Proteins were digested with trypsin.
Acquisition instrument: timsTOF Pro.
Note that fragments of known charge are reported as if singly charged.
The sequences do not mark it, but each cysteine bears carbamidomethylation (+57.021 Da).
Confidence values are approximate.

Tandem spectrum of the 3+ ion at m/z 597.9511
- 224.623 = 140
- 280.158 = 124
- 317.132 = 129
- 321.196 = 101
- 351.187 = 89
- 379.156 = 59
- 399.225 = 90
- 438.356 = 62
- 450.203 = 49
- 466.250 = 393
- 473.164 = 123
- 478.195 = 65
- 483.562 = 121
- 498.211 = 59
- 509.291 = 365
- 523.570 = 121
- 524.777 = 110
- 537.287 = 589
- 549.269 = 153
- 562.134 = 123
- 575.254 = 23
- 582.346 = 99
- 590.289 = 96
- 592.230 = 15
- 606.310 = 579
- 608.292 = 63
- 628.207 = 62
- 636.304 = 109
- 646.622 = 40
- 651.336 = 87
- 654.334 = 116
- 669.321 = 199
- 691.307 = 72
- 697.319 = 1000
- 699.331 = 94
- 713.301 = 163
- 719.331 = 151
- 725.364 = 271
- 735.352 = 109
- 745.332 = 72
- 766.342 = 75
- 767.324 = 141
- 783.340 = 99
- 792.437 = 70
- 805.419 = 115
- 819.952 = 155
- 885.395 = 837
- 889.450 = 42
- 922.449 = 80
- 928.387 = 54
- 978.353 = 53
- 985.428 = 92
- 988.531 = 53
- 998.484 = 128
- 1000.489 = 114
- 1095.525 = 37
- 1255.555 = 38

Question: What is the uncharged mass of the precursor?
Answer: 1790.831 Da, the result of (m/z minus 1.00728) times 3.

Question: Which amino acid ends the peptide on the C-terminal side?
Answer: Lysine, written K.

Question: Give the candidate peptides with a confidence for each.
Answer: RHTAACPLCAFCSLK 99%

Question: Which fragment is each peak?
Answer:
mz,ion
224.623,b4-H2O++
466.250,b4
509.291,a5
537.287,b5
654.334,y5
669.321,a6
697.319,b6
699.331,y12++
725.364,y6
885.395,y7
889.450,b8-H2O
998.484,y8
1095.525,y9
1255.555,y10

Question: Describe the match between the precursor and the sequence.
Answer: By calculation the m/z is 597.9532, which means an error of -3.6 ppm.

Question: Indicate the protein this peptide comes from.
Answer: Acrosin-binding protein (Acrbp, Q3V140), residues 364 to 378.

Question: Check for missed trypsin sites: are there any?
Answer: 1 skipped, after R1.

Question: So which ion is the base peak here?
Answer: m/z 697.319 is b6: the first 6 residues (RHTAAC), charge 1+.